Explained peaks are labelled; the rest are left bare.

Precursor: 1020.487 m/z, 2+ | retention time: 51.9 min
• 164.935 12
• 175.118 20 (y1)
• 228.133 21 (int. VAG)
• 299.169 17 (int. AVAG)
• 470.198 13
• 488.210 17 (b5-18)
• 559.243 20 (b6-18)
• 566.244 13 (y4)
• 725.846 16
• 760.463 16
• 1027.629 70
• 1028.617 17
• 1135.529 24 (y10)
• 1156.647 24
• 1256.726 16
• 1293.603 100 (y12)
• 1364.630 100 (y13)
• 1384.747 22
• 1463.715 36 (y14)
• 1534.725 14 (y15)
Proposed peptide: EGFTAAVAGTGQAALEEFDR
Conf.: 90%
Also possible: none
Mods: none | Chemical formula: C88H134N24O32 | Theoretical neutral mass: 2038.9596 Da | Bond coverage: 7 of 19 | Source protein: Sensory transduction protein RegX3 (RAM_02365, A0A9R0NQX1) | Residues: 24-43

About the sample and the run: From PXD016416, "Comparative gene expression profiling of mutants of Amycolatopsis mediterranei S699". organism=Amycolatopsis mediterranei S699. The sample: material: cells. The enzyme used for digestion was trypsin. Acquisition was done on Q Exactive.